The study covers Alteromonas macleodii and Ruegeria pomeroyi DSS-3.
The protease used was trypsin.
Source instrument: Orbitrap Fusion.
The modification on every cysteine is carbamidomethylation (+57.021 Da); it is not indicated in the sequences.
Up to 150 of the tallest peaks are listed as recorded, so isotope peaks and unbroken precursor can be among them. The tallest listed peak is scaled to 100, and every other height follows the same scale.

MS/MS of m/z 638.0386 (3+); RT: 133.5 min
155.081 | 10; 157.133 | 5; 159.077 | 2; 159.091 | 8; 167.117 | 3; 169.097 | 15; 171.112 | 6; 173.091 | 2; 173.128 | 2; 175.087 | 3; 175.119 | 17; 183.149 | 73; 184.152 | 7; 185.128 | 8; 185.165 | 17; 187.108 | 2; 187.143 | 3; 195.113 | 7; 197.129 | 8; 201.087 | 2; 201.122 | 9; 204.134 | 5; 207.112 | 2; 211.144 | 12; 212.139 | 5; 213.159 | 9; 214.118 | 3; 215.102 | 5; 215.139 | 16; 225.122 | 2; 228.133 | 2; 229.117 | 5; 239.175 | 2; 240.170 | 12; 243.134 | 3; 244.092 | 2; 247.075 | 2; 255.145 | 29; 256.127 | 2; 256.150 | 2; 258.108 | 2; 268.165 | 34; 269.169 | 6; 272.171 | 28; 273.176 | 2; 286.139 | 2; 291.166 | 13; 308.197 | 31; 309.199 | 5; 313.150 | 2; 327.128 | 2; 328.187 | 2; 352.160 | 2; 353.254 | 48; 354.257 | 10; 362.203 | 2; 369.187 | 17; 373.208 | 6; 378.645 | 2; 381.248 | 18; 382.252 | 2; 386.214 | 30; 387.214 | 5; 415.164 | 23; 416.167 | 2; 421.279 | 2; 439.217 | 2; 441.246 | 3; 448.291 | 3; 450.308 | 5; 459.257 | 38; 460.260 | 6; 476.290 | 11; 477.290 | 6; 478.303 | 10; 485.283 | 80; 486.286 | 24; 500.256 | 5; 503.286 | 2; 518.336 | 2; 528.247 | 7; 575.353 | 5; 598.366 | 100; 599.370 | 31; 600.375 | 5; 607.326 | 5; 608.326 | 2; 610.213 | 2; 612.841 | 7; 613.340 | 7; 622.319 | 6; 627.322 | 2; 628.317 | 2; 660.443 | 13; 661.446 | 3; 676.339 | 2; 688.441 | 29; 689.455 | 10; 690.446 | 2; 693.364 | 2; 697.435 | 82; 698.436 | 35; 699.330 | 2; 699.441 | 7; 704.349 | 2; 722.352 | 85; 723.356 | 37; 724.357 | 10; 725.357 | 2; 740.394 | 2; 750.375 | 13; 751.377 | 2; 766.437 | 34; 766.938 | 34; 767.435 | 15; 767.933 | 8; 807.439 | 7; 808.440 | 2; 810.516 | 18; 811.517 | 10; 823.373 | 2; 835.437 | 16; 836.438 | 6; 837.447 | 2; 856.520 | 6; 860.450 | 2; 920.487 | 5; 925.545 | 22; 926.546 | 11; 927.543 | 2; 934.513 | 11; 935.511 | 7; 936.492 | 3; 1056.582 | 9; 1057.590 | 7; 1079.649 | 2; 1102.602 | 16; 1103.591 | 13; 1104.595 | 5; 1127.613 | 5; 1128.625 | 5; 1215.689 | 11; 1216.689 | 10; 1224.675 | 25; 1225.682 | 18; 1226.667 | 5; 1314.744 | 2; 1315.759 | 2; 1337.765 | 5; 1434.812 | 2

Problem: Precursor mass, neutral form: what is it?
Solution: 1911.094 Da [(m/z − 1.00728) × 3].

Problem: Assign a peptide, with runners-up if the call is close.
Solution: LGPIPPLPAMDIVLVNPR (prob. 0.99)

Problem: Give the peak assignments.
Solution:
* 155.081 = GP internal
* 167.117 = PP-CO internal
* 169.097 = PA internal
* 171.112 = b2
* 175.119 = y1
* 183.149 = PI-CO internal
* 184.152 = PI-CO internal isotope
* 185.165 = IV-CO internal
* 195.113 = PP internal
* 201.122 = DI-CO internal
* 211.144 = PI internal
* 213.159 = IV internal
* 214.118 = VN internal
* 229.117 = DI internal
* 240.170 = a3
* 247.075 = MD internal
* 255.145 = y2-NH3
* 256.150 = y2-NH3 isotope
* 268.165 = b3
* 269.169 = b3 isotope
* 272.171 = y2
* 273.176 = y2 isotope
* 308.197 = PIP internal
* 309.199 = PIP internal isotope
* 328.187 = DIV internal
* 353.254 = a4
* 354.257 = a4 isotope
* 369.187 = y3-NH3
* 381.248 = b4
* 382.252 = b4 isotope
* 386.214 = y3
* 387.214 = y3 isotope
* 415.164 = PAMD internal
* 416.167 = PAMD internal isotope
* 421.279 = IPPL internal
* 450.308 = a5
* 476.290 = PPLPA internal
* 477.290 = PPLPA internal isotope
* 478.303 = b5
* 485.283 = y4
* 486.286 = y4 isotope
* 518.336 = PIPPL internal
* 528.247 = PAMDI internal
* 575.353 = b6
* 598.366 = y5
* 599.370 = y5 isotope
* 600.375 = y5 2nd isotope
* 607.326 = PPLPAM internal
* 608.326 = PPLPAM internal isotope
* 612.841 = y11^2+
* 613.340 = y11^2+ isotope
* 660.443 = a7
* 661.446 = a7 isotope
* 688.441 = b7
* 697.435 = y6
* 698.436 = y6 isotope
* 699.441 = y6 2nd isotope
* 766.437 = y14^2+
* 766.938 = y14^2+ isotope
* 767.435 = y14^2+ 2nd isotope
* 767.933 = y14^2+ 3rd isotope
* 810.516 = y7
* 811.517 = y7 isotope
* 856.520 = b9
* 925.545 = y8
* 926.546 = y8 isotope
* 927.543 = y8 2nd isotope
* 1056.582 = y9
* 1057.590 = y9 isotope
* 1102.602 = b11
* 1127.613 = y10
* 1128.625 = y10 isotope
* 1215.689 = b12
* 1216.689 = b12 isotope
* 1224.675 = y11
* 1225.682 = y11 isotope
* 1314.744 = b13
* 1315.759 = b13 isotope
* 1337.765 = y12
* 1434.812 = y13

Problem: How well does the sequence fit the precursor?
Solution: The calculated m/z is 638.0411, so the error is -4.0 ppm.

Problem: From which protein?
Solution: 4-diphosphocytidyl-2-C-methyl-D-erythritol kinase (ispE, Q5LX98, Ruegeria pomeroyi), residues 149 to 166.

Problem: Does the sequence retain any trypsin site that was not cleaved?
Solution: None.